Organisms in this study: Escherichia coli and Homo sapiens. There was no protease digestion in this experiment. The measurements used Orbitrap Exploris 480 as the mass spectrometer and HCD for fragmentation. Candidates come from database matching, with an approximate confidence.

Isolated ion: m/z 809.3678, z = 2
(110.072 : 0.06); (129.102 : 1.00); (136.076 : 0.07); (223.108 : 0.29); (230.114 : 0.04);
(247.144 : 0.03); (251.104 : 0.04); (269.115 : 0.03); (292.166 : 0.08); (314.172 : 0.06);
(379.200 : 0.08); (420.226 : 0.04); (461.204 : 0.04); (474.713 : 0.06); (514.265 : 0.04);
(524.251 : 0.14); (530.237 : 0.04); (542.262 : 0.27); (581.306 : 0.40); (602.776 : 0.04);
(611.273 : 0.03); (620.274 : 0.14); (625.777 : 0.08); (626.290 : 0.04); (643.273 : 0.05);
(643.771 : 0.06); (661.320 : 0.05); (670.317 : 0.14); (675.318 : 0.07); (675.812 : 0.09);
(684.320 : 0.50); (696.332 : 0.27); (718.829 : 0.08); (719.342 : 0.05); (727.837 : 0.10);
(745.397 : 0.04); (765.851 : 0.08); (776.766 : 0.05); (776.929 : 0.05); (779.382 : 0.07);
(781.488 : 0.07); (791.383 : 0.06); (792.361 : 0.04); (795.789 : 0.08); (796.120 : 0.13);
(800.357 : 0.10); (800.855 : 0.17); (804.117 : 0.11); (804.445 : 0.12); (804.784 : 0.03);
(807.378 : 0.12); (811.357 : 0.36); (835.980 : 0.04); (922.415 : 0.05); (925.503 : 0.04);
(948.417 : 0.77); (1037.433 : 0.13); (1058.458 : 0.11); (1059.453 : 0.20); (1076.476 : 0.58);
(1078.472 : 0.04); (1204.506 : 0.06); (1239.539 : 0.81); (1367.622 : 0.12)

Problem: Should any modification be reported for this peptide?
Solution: No.

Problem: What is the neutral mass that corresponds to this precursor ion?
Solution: 1616.721 Da = 2 × (m/z − 1.00728).

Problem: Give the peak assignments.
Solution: 269.115 -> y2 +SY; 581.306 -> y5 +GRV; 696.332 -> y6 +D; 811.357 -> y7 +D; 948.417 -> y8 +H; 474.713 -> y8^2+; 1076.476 -> y9 +Q; 1239.539 -> y10 +Y; 620.274 -> y10^2+; 1367.622 -> y11 +K; 684.320 -> y11^2+; 765.851 -> y12^2+ +Y; 251.104 -> b2 +SY; 379.200 -> b3 +K; 542.262 -> b4 +Y; 670.317 -> b5 +Q; 807.378 -> b6 +H; 922.415 -> b7 +D; 1037.433 -> b8 +D; 625.777 -> b10^2+ +GR; 675.318 -> b11^2+ +V; 718.829 -> b12^2+ +S; 1058.458 -> y9-18; 1059.453 -> y9-17; 611.273 -> y10-18^2+; 675.812 -> y11-17^2+; 524.251 -> b4-18; 223.108 -> a2; 514.265 -> a4; 779.382 -> a6; 800.357 -> parent-18^2+; 800.855 -> parent-17^2+; 292.166 -> int(YK); 420.226 -> int(KYQ); 110.072 -> Imm-H; 136.076 -> Imm-Y

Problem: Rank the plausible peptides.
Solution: SYKYQHDDGRVSY
Reliability: 99%

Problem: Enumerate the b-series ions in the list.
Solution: b2, b3, b4, b5, b6, b7, b8, b10, b11 and b12.

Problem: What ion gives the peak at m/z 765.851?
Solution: You are looking at y12^2+ at m/z 765.851, which corresponds to the last 12 residues (YKYQHDDGRVSY), charge 2+.